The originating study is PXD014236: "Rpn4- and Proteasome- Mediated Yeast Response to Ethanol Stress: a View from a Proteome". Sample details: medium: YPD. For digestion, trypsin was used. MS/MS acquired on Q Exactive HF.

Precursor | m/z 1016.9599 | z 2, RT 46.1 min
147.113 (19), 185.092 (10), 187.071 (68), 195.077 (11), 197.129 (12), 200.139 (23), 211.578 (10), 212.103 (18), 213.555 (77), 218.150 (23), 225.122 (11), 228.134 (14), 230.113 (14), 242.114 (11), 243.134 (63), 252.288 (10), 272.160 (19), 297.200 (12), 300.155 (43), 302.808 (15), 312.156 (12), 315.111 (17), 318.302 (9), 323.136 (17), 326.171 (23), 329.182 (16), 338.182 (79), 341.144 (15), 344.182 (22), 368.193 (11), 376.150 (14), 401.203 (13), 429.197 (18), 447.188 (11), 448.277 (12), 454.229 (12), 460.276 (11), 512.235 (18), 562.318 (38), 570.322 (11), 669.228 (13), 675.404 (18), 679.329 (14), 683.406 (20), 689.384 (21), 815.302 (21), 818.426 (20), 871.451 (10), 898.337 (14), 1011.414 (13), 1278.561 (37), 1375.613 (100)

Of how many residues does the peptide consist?
The peptide has 18 residues.

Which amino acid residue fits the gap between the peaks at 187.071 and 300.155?
The step is 113.084; leucine or isoleucine (L/I) has residue mass 113.084 and matches it.

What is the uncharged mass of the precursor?
The expression (m/z − 1.00728) × 2 evaluates to 2031.905 Da.

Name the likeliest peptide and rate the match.
GELETQPGC[Carbamidomethyl]NEEQTLEAK, 99%

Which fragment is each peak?
- y12, 1375.613
- b2, 187.071
- b3, 300.155
- y11, 1278.561
- y2, 218.150
- y2-H2O, 200.139
- internal LET-H2O, 326.171
- internal LET, 344.182
- y6, 689.384
- y7, 818.426
- a3, 272.160
- y1, 147.113
- b5-H2O, 512.235
- b4, 429.197
- internal PGC[Carbamidomethyl], 315.111
- y3-H2O, 329.182
- a4, 401.203
- y4, 460.276